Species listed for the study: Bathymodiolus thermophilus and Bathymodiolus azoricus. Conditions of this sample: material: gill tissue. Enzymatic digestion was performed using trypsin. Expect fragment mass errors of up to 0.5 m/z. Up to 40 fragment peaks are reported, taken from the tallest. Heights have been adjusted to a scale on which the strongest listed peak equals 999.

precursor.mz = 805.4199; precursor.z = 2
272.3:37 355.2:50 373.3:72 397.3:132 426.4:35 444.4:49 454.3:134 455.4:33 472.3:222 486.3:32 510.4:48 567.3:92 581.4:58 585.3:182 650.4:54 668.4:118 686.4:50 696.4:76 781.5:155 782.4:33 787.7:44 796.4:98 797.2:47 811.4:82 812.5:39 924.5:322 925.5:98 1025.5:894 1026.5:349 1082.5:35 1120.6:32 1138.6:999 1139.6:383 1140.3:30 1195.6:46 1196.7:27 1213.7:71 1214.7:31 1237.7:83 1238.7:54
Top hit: VGDTVITLDDALSYK
Posterior probability: 99%
PTMs: none
Molecular formula: C71H116N16O26
Explained intensity: 96%
Bonds covered: 10 of 14
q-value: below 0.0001
What each peak is: [(1138.6, "y10"), (1025.5, "y9"), (1139.6, "y10 iso1"), (1026.5, "y9 iso1"), (924.5, "y8"), (472.3, "b5"), (585.3, "b6"), (781.5, "b8-H2O"), (454.3, "b5-H2O"), (397.3, "y3"), (668.4, "b7-H2O"), (796.4, "prec-H2O^2"), (925.5, "y8 iso1"), (567.3, "b6-H2O"), (1237.7, "y11"), (811.4, "y7"), (696.4, "y6"), (373.3, "b4"), (1213.7, "b12"), (581.4, "y5"), (1238.7, "y11 iso1"), (686.4, "b7"), (355.2, "b4-H2O"), (444.4, "a5"), (510.4, "y4"), (1195.6, "b12-H2O"), (812.5, "y7 iso1"), (272.3, "b3"), (1082.5, "b11-H2O"), (782.4, "b8-H2O iso1"), (455.4, "b5-H2O iso1"), (1120.6, "y10-H2O"), (1214.7, "b12 iso1"), (1196.7, "b12-H2O iso1")]